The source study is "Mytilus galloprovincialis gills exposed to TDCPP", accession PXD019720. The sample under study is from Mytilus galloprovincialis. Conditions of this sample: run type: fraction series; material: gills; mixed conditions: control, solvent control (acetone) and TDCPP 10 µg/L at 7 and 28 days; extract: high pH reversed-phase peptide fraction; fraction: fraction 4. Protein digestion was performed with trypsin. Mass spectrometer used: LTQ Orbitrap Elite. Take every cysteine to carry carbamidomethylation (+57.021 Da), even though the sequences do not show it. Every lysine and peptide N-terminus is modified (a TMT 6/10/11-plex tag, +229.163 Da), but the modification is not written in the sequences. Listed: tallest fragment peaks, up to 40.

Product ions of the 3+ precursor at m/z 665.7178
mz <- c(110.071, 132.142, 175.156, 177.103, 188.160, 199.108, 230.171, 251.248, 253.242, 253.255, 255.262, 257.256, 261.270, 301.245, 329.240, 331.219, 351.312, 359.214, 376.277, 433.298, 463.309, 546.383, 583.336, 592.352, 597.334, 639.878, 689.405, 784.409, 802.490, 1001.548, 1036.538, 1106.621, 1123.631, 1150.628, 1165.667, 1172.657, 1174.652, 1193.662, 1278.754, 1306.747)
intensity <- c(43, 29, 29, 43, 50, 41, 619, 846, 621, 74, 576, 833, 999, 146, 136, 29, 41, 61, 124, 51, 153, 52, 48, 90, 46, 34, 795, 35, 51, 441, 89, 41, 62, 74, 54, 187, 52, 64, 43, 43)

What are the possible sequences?
EFKENSIPESK
How sure: 99%

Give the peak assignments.
230.171 (tag ion) | 331.219 (a1) | 359.214 (b1) | 376.277 (y1) | 463.309 (y2) | 592.352 (y3) | 597.334 (b6(2+)) | 689.405 (y4) | 802.490 (y5) | 1106.621 (b5) | 1165.667 (a6) | 1193.662 (b6) | 1278.754 (a7) | 1306.747 (b7)

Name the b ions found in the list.
b1, b5, b6 and b7.

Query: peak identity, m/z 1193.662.
m/z 1193.662 = b6; the first 6 residues (EFKENS), charge 1+.

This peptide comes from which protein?
Novel STAND NTPase 3 domain-containing protein (MGAL_10B011578, A0A8B6DXU5), residues 202 to 212.